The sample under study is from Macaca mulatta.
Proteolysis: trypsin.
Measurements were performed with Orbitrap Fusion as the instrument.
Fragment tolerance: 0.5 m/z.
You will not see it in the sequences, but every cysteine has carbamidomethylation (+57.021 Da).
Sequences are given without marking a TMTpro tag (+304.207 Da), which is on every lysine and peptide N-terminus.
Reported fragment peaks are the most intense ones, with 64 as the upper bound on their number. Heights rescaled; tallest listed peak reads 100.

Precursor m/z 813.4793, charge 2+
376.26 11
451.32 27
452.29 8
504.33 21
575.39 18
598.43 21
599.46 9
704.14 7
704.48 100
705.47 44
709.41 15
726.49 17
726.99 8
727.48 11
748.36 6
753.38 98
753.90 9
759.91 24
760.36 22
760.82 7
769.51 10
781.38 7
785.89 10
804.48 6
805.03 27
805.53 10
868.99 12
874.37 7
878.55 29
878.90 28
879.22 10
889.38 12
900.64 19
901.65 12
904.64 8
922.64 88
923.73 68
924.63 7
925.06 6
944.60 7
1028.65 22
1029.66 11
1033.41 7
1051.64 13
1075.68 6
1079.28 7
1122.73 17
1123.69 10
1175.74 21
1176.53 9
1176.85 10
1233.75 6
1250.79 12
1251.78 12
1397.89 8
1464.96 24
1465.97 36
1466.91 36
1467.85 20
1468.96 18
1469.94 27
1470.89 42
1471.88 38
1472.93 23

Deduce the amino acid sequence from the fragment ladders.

The precursor ion at m/z 813.4793 carries charge 2+, so its neutral mass is 1624.944 Da.

Stepping through the y ions from the C-terminus, beginning from water plus a proton (19.018):
y1 451.32: +432.30 = K(+304.21)
y2 598.43: +147.11 = F
y3 726.49: +128.06 = Q
y5 922.64: +196.15 = a gap that fits P + V (order open)
y6 1051.64: +129.00 = E
y7 1122.73: +71.09 = A
y8 1250.79: +128.06 = Q
What remains between the final y ion and the whole peptide (MH+)? 375.16 = A with the terminal +304.21

b ladder (N-terminus first), start = proton (1.007):
b1 376.26: +375.25 = A with the terminal +304.21
b2 504.33: +128.07 = Q
b3 575.39: +71.06 = A
b4 704.48: +129.09 = E
b6 900.64: +196.16 = a gap that fits P + V (order open)
b7 1028.65: +128.01 = Q
b8 1175.74: +147.09 = F
Final b -> MH+ less water: 432.20 = K(+304.21)

Partial sequence: AQAE<gap 196.16>QFK.

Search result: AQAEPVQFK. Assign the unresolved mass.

PV weighs 196.121, for the gap of 196.16.
Calculated mass 1624.943 Da; observed 1624.944 Da.

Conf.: confident
Ions assigned:
704.48	b(4)
922.64	y(5)
705.47	b(4) 13C
451.32	y(1)
1028.65	b(7)
1175.74	b(8)
598.43	y(2)
504.33	b(2)
900.64	b(6)
575.39	b(3)
726.49	y(3)
1122.73	y(7)
709.41	y(3)-17
1051.64	y(6)
1250.79	y(8)
901.65	b(6) 13C
376.26	b(1)
1029.66	b(7) 13C
1123.69	y(7) 13C
599.46	y(2) 13C
452.29	y(1) 13C
904.64	y(5)-18
804.48	prec-18^2
1233.75	y(8)-17